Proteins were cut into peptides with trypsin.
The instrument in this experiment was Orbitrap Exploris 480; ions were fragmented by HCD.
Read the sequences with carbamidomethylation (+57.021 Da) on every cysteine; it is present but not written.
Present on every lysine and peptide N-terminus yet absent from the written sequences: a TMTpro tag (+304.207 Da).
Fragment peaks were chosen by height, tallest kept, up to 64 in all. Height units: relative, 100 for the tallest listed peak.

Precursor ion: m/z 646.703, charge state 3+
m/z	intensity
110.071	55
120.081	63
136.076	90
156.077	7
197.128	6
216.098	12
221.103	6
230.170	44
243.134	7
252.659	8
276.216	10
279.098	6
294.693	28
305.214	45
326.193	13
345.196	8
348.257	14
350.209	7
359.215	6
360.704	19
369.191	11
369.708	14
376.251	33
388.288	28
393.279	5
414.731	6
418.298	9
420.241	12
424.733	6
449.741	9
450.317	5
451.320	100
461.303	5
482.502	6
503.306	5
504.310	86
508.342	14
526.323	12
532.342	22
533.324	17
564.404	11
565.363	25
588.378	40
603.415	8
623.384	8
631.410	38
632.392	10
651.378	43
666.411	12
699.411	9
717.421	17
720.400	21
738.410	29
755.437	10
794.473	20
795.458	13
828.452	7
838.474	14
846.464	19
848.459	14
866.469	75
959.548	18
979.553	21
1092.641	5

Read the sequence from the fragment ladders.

The precursor at m/z 646.703 with charge 3+ has a neutral mass of 1937.087 Da.

The y-ion series, read from the C-terminus, with a start of 19.018 (water plus a proton):
y1 451.320: +432.302 = K(+304.21)
y2 588.378: +137.058 = H
y3 717.421: +129.043 = E
y4 846.464: +129.043 = E
y5 959.548: +113.084 = L/I
Delta (MH+ - last y): 978.55 = residues left unassigned

b ions read from the N-terminal end; the starting point is a proton (1.007):
b1 376.251: +375.244 = A with the terminal +304.21
b2 504.310: +128.059 = Q
b3 651.378: +147.068 = F
b4 738.410: +87.032 = S
b5 866.469: +128.059 = Q
b6 979.553: +113.084 = L/I
b7 1092.641: +113.088 = L/I

Peptide matched to the spectrum: AQFSQILEEHK, computed mass 1937.087 Da. Caveat: nothing in these steps tells L from I.

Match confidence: 0.99
Fragment assignments: 110.071: imm(H), 120.081: imm(F), 216.098: int(SQ), 243.134: int(LE), 294.693: y2^2, 305.214: intact tag, 348.257: a1, 350.209: y3-H2O^2, 359.215: y3^2, 376.251: b1, 414.731: y4-H2O^2, 451.320: y1, 504.310: b2, 588.378: y2, 623.384: a3, 651.378: b3, 699.411: y3-H2O, 717.421: y3, 720.400: b4-H2O, 738.410: b4, 828.452: y4-H2O, 838.474: a5, 846.464: y4, 848.459: b5-H2O, 866.469: b5, 959.548: y5, 979.553: b6, 1092.641: b7